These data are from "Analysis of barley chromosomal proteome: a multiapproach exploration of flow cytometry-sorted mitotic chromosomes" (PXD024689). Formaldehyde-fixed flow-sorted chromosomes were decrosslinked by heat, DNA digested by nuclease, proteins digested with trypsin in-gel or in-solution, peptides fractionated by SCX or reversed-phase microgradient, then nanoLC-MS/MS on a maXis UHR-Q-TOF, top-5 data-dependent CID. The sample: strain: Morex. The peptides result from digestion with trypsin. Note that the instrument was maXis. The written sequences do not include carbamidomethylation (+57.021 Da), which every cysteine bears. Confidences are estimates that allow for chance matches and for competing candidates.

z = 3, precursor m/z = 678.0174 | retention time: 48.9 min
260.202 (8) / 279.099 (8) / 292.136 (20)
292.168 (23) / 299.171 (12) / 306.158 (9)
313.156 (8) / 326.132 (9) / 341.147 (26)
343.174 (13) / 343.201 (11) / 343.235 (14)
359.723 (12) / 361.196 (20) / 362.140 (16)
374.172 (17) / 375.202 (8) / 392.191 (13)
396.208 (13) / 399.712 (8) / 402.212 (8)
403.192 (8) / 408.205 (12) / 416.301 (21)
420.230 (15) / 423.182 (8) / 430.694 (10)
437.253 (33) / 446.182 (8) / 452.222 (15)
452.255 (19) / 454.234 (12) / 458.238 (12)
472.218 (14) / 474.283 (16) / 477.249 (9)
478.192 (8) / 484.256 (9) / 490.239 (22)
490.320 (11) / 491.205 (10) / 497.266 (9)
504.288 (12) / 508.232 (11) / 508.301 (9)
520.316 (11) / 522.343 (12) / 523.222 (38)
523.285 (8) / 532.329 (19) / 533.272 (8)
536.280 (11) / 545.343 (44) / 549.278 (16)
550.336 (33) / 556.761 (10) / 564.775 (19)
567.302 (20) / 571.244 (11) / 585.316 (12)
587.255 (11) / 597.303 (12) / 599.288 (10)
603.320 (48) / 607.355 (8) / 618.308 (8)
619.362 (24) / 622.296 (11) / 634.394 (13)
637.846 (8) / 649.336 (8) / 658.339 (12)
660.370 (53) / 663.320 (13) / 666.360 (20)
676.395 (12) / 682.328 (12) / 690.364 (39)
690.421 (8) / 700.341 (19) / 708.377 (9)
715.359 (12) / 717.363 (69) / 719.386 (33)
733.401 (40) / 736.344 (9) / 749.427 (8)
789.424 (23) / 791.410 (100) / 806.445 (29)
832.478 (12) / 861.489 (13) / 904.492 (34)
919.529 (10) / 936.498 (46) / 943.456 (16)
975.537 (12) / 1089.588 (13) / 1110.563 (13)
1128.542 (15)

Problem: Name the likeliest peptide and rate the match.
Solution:
1. KTMEINPENAIMDELRK - secure

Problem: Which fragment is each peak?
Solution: internal NAI (299.171) | internal NPE (341.147) | b3 (361.196) | internal TME (362.140) | y6++ (396.208) | y3 (416.301) | internal EINP (454.234) | b4-H2O (472.218) | b4 (490.239) | y9-H2O++ (536.280) | y4 (545.343) | b10++ (564.775) | b5-H2O (585.316) | b5 (603.320) | y11-H2O++ (649.336) | y11++ (658.339) | y5 (660.370) | b6-NH3 (700.341) | y12++ (715.359) | b6 (717.363) | y6 (791.410) | y7 (904.492) | b8 (943.456) | y8 (975.537) | y9 (1089.588) | b10 (1128.542)
Probably mixed in: VSLHIGDGVAFLK, charge 2, m/z 678.39; its peaks: b4 (437.253) | b5 (550.336) | b6 (607.355) | y6 (634.394) | y7 (749.427) | y8 (806.445) | y9 (919.529)